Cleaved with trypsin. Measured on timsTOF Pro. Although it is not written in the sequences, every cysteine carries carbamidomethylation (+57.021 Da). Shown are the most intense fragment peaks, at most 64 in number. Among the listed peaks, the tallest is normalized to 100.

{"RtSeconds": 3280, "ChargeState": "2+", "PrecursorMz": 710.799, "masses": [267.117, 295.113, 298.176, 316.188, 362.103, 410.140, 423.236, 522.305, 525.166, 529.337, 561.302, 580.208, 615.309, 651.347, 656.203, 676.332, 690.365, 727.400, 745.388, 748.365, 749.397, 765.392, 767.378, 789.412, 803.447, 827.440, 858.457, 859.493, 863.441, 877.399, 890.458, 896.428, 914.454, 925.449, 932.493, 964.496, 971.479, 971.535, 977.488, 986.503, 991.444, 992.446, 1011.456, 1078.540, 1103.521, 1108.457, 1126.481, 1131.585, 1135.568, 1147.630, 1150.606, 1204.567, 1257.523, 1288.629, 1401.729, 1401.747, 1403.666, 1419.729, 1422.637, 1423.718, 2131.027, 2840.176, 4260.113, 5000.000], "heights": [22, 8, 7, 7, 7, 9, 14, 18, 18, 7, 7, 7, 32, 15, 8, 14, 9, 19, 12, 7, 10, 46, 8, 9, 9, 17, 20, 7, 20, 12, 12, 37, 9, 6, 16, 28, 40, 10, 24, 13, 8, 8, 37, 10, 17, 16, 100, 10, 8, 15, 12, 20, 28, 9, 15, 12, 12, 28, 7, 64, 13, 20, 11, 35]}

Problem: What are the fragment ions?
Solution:
423.24 → y3 +FTR
522.31 → y4 +V
651.35 → y5 +E
765.39 → y6 +N
896.43 → y7 +M
1011.46 → y8 +D
1126.48 → y9 +D
1257.52 → y10 +M
295.11 → b2 +YM
410.14 → b3 +D
525.17 → b4 +D
656.20 → b5 +M
748.37 → y6-NH3
1108.46 → y9-H2O
267.12 → a2
362.10 → internal-MDD

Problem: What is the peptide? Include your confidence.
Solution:
* YMDDMNEVFTR | 99%

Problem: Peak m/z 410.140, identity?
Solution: The signal at m/z 410.140 is annotated b3: the first 3 residues (YMD), charge 1+.

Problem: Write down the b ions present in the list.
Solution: b2, b3, b4 and b5.